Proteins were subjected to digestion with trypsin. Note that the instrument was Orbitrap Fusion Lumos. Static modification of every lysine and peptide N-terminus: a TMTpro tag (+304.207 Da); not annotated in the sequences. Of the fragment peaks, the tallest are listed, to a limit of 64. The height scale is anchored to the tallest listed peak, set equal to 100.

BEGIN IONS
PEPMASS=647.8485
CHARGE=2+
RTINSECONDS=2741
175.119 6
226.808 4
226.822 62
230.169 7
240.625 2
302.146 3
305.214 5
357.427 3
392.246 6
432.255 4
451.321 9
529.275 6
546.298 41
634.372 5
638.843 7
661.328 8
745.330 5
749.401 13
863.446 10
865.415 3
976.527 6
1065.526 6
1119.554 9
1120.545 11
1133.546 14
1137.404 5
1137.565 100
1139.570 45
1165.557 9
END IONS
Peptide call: SLQ[Deamidated]DNLGSR
Reliability: very high, 98%
Modifications: deamidation on Q3
Calculated monoisotopic mass: 1293.6849 Da
Precursor mass error: -1.9 ppm
Explained intensity: 29%
Bond coverage: 6 of 8
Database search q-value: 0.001
Protein: Glycine zipper 2TM domain-containing protein (Bd1047, Q6MP21)
Protein positions: 88-96
Fragment ions: 175.119: y1, 302.146: y3-17, 305.214: intact tag, 392.246: b1, 432.255: y4, 529.275: y5-17, 546.298: y5, 634.372: b3, 638.843: parent-18^2, 661.328: y6, 749.401: b4, 863.446: b5, 976.527: b6